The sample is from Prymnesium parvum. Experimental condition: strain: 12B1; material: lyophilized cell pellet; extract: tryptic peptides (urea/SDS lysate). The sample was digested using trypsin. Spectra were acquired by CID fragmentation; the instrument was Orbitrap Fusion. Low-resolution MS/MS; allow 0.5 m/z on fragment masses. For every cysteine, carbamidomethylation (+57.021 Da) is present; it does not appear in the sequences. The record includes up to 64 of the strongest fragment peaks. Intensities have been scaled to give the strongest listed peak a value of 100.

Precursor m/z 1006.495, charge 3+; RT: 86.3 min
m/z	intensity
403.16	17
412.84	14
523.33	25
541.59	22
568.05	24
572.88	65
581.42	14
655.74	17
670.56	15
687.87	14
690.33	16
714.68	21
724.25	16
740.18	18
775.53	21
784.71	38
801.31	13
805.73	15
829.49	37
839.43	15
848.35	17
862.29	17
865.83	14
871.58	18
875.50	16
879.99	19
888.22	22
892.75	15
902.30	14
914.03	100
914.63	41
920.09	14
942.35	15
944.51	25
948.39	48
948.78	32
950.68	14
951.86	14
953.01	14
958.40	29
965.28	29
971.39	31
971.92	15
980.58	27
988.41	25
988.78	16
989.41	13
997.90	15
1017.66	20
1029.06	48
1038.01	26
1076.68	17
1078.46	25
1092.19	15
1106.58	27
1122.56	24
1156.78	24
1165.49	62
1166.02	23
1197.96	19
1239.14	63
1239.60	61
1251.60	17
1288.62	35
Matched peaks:
m/z 523.33: b6-H2O
m/z 572.88: y11²⁺
m/z 775.53: b8
m/z 801.31: y15²⁺
m/z 862.29: b9
m/z 865.83: y16²⁺
m/z 914.03: y17²⁺
m/z 948.78: y27³⁺
m/z 950.68: y9
m/z 971.39: y18²⁺
m/z 1029.06: y19²⁺
m/z 1076.68: b11
m/z 1078.46: y20²⁺
m/z 1165.49: y22²⁺
m/z 1239.14: y23²⁺
m/z 1288.62: b13 or y24²⁺
ID: SSPLGVFSSVDDPEPETEPPPPSRPAVAR
Estimated probability: 0.90
Not ruled out: none in contention
Calculated mass: 3016.4778 Da; Explained intensity: 36%; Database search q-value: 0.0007; Source protein: Protein kinase domain-containing protein (AB1Y20_000953, A0AB34K6B5); Location: 73-101